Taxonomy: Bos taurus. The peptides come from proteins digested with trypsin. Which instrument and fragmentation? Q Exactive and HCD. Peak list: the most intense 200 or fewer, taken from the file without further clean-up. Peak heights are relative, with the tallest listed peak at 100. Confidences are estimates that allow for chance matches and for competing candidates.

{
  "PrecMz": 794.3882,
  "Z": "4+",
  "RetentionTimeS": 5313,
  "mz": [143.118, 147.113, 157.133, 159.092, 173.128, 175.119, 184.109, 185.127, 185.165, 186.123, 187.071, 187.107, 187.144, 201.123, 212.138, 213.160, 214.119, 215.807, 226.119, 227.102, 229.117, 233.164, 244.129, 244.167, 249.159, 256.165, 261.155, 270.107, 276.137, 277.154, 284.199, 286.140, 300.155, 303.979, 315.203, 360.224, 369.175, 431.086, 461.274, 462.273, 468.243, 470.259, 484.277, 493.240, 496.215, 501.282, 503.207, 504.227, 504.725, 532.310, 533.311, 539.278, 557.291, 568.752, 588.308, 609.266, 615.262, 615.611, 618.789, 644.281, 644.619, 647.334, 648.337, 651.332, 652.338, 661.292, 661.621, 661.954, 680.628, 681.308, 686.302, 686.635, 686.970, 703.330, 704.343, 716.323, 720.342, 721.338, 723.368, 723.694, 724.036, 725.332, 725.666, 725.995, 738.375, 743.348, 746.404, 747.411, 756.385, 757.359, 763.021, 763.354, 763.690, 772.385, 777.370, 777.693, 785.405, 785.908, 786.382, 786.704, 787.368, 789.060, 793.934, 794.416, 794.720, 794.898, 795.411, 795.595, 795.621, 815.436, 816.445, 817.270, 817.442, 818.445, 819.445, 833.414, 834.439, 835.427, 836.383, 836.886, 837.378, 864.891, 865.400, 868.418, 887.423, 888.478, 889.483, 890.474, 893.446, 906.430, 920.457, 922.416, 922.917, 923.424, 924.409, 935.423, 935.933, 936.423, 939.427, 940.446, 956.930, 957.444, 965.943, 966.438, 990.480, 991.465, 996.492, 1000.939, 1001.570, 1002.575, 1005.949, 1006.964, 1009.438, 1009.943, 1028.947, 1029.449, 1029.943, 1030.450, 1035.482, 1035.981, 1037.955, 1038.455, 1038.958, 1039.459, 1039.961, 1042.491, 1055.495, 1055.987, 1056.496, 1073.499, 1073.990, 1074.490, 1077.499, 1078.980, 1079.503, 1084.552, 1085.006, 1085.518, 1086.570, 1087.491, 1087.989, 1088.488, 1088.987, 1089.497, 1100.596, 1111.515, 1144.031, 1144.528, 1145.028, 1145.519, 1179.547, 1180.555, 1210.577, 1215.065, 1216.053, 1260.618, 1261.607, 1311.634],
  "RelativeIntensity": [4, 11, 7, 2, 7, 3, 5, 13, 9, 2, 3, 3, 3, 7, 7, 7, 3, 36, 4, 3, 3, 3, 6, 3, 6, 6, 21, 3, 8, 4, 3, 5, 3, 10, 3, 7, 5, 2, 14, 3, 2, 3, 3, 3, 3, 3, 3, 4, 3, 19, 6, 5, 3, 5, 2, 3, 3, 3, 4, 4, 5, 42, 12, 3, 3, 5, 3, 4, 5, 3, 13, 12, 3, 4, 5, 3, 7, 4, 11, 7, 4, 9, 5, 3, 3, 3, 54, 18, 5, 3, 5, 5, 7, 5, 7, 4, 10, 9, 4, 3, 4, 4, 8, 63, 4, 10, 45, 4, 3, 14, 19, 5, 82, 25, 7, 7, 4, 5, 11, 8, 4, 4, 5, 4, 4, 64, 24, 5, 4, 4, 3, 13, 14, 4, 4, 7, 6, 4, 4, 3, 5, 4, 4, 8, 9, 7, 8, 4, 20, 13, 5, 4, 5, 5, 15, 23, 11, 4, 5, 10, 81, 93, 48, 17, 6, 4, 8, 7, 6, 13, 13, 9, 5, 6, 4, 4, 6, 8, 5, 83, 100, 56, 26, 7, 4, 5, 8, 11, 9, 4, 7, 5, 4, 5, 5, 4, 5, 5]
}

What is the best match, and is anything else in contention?
1. M[Oxidation]KPEFESAAEVLHGEGDSSGVLAAVDATVNK, probability 0.99

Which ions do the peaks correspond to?
y1 = 147.11; internal LA-28 = 157.13; internal TV-28 = 173.13; internal LA = 185.13; internal VL-28 = 185.17; internal VN-28 = 186.12; internal GE = 187.07; internal TV = 201.12; b2-64 = 212.14; internal VL = 213.16; internal VN = 214.12; internal PE = 227.10; internal EV = 229.12; y2-17 = 244.13; internal LAA = 256.17; y2 = 261.16; b2 = 276.14; internal VLA = 284.20; internal AVD = 286.14; internal AEV = 300.16; y3 = 360.22; y4 = 461.27; y4 iso1 = 462.27; y10^2+ = 501.28; b9^2+ = 504.23; b9^2+ iso1 = 504.73; y5 = 532.31; y5 iso1 = 533.31; b10^2+ = 568.75; b18^3+ = 644.28; b18^3+ iso1 = 644.62; y6 = 647.33; y6 iso1 = 648.34; y22^3+ = 723.37; b21^3+ = 725.33; b21^3+ iso1 = 725.67; b21^3+ iso2 = 726.00; b13^2+ = 743.35; y7 = 746.40; y7 iso1 = 747.41; b22^3+ = 763.02; b22^3+ iso1 = 763.35; b22^3+ iso2 = 763.69; b23^3+ = 786.70; y8 = 817.44; y8 iso1 = 818.45; y8 iso2 = 819.45; b15^2+ = 836.38; b15^2+ iso1 = 836.89; b16^2+ = 864.89; b16^2+ iso1 = 865.40; y9 = 888.48; y9 iso1 = 889.48; b17^2+ = 922.42; b17^2+ iso1 = 922.92; b17^2+ iso2 = 923.42; b18-18^2+ = 956.93; b18^2+ = 965.94; b18^2+ iso1 = 966.44; b19-17^2+ = 1000.94; y10 = 1001.57; y10 iso1 = 1002.58; b19^2+ = 1009.44; b19^2+ iso1 = 1009.94; b20-18^2+ = 1028.95; b20-17^2+ = 1029.45; b20-17^2+ iso1 = 1029.94; b20-17^2+ iso2 = 1030.45; b20^2+ = 1037.96; b20^2+ iso1 = 1038.46; b20^2+ iso2 = 1038.96; b20^2+ iso3 = 1039.46; b21-17^2+ = 1078.98; y22^2+ = 1084.55; b21^2+ = 1087.49; b21^2+ iso1 = 1087.99; b21^2+ iso2 = 1088.49; b21^2+ iso3 = 1088.99; b22^2+ = 1144.03; b22^2+ iso1 = 1144.53; b22^2+ iso2 = 1145.03; b23^2+ = 1179.55; b24^2+ = 1215.07

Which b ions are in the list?
b2, b9, b10, b13, b15, b16, b17, b18, b19, b20, b21, b22, b23 and b24.